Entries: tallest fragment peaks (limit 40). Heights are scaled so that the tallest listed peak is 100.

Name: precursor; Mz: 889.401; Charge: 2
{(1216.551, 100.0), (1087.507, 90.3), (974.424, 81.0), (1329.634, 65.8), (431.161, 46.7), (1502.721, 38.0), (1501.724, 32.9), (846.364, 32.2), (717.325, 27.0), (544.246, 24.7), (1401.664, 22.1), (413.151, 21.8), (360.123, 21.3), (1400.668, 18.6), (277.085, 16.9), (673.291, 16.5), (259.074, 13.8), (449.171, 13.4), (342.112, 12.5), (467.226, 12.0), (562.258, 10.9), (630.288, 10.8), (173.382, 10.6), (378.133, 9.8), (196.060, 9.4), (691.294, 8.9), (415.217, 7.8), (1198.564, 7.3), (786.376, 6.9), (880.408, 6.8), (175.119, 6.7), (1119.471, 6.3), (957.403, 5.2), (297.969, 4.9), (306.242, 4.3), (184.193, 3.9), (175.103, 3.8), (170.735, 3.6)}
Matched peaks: 175.119 is y1, 259.074 is b2-H2O, 277.085 is b2, 360.123 is b3-H2O, 378.133 is b3, 415.217 is int(TALE), 431.161 is b4-H2O, 449.171 is b4, 467.226 is y3, 562.258 is b5, 630.288 is y4, 673.291 is b6-H2O, 691.294 is b6, 717.325 is y5, 786.376 is b7-H2O, 846.364 is y6, 957.403 is y7-NH3, 974.424 is y7, 1087.507 is y8, 1216.551 is y9, 1329.634 is y10, 1400.668 is y11, 1401.664 is y11 M+1, 1501.724 is y12, 1502.721 is y12 M+1
Sequence: EM[Oxidation]TALEIQESYYER - 99%
Formula: C76H116N18O29S | Protein: Pup--protein ligase (pafA, A0A0D8FXC5) | Protein positions: 278-291 | Taxon: Ferrimicrobium acidiphilum | Residues whose order the peaks leave open: E1-M2, Y12-E13

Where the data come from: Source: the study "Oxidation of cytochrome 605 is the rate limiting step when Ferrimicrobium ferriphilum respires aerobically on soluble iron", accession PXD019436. Organism of origin: Ferrimicrobium acidiphilum DSM 19497. Sample conditions: strain: DSM 19497; material: cells. The digest was prepared with trypsin. Acquisition: HCD on Orbitrap Fusion.